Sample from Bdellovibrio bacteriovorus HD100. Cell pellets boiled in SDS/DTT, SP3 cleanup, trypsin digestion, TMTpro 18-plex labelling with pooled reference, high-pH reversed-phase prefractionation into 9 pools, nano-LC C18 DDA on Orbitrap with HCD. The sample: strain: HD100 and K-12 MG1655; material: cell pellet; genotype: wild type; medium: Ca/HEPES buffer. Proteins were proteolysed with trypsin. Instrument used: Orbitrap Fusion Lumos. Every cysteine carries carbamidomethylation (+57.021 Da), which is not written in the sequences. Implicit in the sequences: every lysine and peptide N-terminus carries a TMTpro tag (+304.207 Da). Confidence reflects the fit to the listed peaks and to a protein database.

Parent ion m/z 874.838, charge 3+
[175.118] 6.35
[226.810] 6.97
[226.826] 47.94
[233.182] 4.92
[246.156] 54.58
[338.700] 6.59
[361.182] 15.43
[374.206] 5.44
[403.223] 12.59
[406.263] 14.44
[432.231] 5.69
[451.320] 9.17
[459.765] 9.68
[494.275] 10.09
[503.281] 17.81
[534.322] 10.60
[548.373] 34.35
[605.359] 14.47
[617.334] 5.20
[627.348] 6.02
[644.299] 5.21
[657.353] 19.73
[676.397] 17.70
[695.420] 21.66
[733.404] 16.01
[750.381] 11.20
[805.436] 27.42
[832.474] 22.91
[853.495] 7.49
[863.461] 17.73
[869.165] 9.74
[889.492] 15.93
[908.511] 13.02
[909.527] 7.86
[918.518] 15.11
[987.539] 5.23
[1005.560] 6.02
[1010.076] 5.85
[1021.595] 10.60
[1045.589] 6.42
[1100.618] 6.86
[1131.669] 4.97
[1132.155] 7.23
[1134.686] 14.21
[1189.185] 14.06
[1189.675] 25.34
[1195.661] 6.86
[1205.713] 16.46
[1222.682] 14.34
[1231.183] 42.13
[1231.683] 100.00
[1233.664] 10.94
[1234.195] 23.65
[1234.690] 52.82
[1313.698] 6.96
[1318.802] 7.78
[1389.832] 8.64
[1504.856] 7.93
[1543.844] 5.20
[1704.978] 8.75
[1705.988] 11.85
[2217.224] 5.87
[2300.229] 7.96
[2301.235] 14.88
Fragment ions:
y1 +R 175.118
y2 +A 246.156
y3 +D 361.182
y5 +KD 908.511
y6 +L 1021.595
y7 +L 1134.686
y8 +A 1205.713
y9 +L 1318.802
y10 +A 1389.832
y10 2+ 695.420
y11 +D 1504.856
y13 +SL 1704.978
y14 2+ +L 909.527
y18 2217.224
b1 +T 406.263
b2 +Q 534.322
b3 +A 605.359
b4 +A 676.397
b5 +E 805.436
b6 +L 918.518
b7 +S 1005.560
b9 +LD 1233.664
b16 2+ 1131.669
b17 2+ +D 1189.185
b7-H2O 987.539
b8-H2O 1100.618
p-NH3 3+ 869.165
y13 isotope 1705.988
Best candidate: TQAAELSLDALALLKDDAR [99%]
PTMs: only the fixed ones; Elemental formula: C102[13C]14H198N26[15N]4O37; Explained intensity: 37%; Bonds covered: 17 of 18; Source protein: Adventurous gliding motility protein U (Bd2374, Q6MKL4); Position in protein: 506-524; Taxon: Bdellovibrio bacteriovorus; Residues the ladder does not order: K15-D16